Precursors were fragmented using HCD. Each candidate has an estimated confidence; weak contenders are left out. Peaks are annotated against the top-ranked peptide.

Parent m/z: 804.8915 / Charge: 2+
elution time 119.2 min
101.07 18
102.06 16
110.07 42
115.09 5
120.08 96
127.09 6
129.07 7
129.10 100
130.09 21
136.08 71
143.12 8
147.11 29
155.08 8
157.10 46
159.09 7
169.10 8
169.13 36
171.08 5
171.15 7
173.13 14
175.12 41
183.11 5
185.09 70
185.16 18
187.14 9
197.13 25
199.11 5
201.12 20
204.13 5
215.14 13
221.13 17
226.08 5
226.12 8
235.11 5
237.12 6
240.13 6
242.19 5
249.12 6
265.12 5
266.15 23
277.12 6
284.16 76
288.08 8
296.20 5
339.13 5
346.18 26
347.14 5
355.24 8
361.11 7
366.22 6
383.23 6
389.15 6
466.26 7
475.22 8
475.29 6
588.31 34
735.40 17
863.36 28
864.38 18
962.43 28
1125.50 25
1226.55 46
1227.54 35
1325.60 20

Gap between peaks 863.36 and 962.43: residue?
With a residue mass of 99.07, valine (V) matches the gap of 99.07.

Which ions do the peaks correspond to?
284.16 b3; 136.08 Imm-Y; 185.09 b2; 1226.55 y10; 157.10 a2; 175.12 y1; 169.13 int PV-CO; 588.31 y5; 962.43 y8; 863.36 y7; 346.18 y3; 1125.50 y9; 197.13 int PV; 266.15 b3-H2O; 201.12 int VT; 1325.60 y11; 102.06 Imm-E; 173.13 int VT-CO; 355.24 a4; 475.22 y4; 466.26 b5-H2O; 237.12 int TY-CO; 383.23 b4; 389.15 int C(cam)DL; 296.20 int PVV; 265.12 int TY; 183.11 int VT-H2O

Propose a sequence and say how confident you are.
* SPVVTYVC(cam)DLEGNR	confident